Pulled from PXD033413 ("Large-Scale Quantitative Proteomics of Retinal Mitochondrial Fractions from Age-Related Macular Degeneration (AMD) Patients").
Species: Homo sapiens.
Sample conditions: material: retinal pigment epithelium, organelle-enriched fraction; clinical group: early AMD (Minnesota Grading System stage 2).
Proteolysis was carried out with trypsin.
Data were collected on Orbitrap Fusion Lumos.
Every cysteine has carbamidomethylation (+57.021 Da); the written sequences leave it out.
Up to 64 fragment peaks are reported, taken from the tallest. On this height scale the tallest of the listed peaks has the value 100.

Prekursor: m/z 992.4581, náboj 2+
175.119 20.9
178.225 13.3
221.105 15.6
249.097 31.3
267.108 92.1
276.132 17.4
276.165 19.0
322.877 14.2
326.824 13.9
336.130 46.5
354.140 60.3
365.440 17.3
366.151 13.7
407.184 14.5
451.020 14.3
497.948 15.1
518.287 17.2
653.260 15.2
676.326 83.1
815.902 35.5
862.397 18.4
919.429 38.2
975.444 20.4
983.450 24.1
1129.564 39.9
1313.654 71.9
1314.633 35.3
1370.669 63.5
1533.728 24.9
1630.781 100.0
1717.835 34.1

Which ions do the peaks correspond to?
  175.119 y1 +R
  276.165 y2 +T
  676.326 y6
  862.397 y7 +W
  919.429 y8 +G
  1129.564 y10 +PL
  1313.654 y12 +PS
  1370.669 y13 +G
  1533.728 y14 +Y
  1630.781 y15 +P
  815.902 y15 2+
  1717.835 y16 +S
  267.108 b2 +EH
  354.140 b3 +S
  249.097 b2-H2O
  336.130 b3-H2O
  653.260 b6-H2O
  983.450 prec-H2O 2+

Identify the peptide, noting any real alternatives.
  EHSPYGPSPLGWPSSETR - 0.99

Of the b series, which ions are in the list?
b2 and b3.

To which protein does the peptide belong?
Melanoma inhibitory activity protein 2 (MIA2, Q96PC5), residues 1123 to 1140.

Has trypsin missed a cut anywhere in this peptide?
No, none.

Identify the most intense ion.
The ion y15 accounts for m/z 1630.781: the last 15 residues (PYGPSPLGWPSSETR), charge 1+.